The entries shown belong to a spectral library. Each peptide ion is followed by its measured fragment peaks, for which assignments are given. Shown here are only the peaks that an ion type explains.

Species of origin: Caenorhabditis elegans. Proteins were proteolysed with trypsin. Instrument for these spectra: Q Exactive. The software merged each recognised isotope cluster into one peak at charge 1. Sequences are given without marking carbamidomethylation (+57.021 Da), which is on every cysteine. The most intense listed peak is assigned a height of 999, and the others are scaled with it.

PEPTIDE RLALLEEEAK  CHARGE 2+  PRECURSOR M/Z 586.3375
147.112 | 144 "y1"
218.150 | 143 "y2"
454.313 | 18 "b4"
567.394 | 21 "b5"
696.442 | 33 "b6"
825.487 | 95 "b7"
926.525 | 32 "a8"
954.523 | 172 "b8"
1025.553 | 72 "b9"
1171.669 | 999 "precursor"
Estimated confidence: almost certain

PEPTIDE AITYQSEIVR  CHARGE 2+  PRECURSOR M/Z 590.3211
157.133 | 999 "a2"
175.118 | 504 "y1"
185.128 | 200 "b2"
268.166 | 157 "b3-18"
286.176 | 147 "b3"
603.346 | 438 "y5"
731.403 | 677 "y6"
894.464 | 398 "y7"
Estimated confidence: almost certain

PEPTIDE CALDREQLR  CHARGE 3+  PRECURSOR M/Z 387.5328
158.092 | 44 "y1-17"
175.119 | 778 "y1"
204.080 | 253 "a2"
232.076 | 30 "b2"
288.203 | 518 "y2"
492.265 | 18 "y8-17^2"
545.302 | 27 "y4"
701.408 | 260 "y5"
799.404 | 45 "y6-17"
816.432 | 389 "y6"
929.517 | 999 "y7"
1000.556 | 719 "y8"
Estimated confidence: almost certain

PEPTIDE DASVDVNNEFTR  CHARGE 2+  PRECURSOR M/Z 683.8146
159.076 | 205 "a2"
159.113 | 180 "SV-28 internal"
175.119 | 115 "y1"
187.071 | 313 "b2"
187.107 | 140 "SV internal"
215.102 | 28 "VD internal"
246.108 | 17 "a3"
256.092 | 330 "b3-18"
274.102 | 241 "b3"
302.136 | 144 "SVD internal"
355.161 | 120 "b4-18"
423.230 | 102 "y3"
552.280 | 23 "y4"
780.364 | 402 "y6"
879.431 | 294 "y7"
994.459 | 999 "y8"
1093.527 | 135 "y9"
1180.556 | 93 "y10"
Estimated confidence: almost certain